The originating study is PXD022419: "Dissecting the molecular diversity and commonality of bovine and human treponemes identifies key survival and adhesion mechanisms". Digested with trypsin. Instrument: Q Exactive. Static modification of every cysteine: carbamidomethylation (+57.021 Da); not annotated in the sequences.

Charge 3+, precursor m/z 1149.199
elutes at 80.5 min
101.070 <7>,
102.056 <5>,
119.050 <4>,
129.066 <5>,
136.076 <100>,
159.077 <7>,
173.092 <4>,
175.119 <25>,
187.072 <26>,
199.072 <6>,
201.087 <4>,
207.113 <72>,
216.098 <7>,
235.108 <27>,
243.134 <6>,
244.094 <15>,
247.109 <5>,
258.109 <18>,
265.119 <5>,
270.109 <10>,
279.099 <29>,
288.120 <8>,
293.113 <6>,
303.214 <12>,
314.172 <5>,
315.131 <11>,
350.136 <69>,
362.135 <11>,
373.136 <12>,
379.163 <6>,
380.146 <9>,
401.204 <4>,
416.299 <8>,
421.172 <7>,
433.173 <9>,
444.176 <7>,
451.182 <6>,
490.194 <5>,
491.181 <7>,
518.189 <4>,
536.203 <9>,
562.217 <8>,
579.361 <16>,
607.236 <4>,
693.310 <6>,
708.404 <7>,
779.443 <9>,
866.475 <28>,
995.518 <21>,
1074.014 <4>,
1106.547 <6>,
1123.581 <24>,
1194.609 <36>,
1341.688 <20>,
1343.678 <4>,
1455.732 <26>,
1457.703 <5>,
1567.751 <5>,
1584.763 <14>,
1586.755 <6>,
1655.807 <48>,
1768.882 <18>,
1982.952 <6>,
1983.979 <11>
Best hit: AYDAGEYDTAIEYSQLAENFAQESAEYIKR (high, 99%)
Mods: none; Bond coverage: 20 of 29; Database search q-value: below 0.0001
Peak identities:
mz,ion
101.07,imm. Q
102.06,imm. E
129.07,int(AG)
136.08,imm. Y
159.08,int(SA)
173.09,int(TA)
175.12,y1
187.07,int(DA)
201.09,int(AE)
207.11,a2
216.10,int(SQ)
235.11,b2
243.13,int(IE)
244.09,int(EN)
258.11,int(QE)
265.12,int(EY-28)
270.11,int(DTA-18)
279.10,int(YD)
288.12,int(DTA)
293.11,int(EY)
303.21,y2
314.17,int(AIE)
315.13,int(AEN)
350.14,b3
362.14,int(YDT-18)
373.14,int(DAGE)
379.16,int(YSQ)
380.15,int(YDT)
401.20,int(DTAI)
416.30,y3
421.17,b4
451.18,int(YDTA)
579.36,y4
607.24,b6
708.40,y5
779.44,y6
866.48,y7
995.52,y8
1106.55,y9-17
1123.58,y9
1194.61,y10
1341.69,y11
1455.73,y12
1567.75,y13-17
1584.76,y13
1655.81,y14
1768.88,y15
1983.98,y17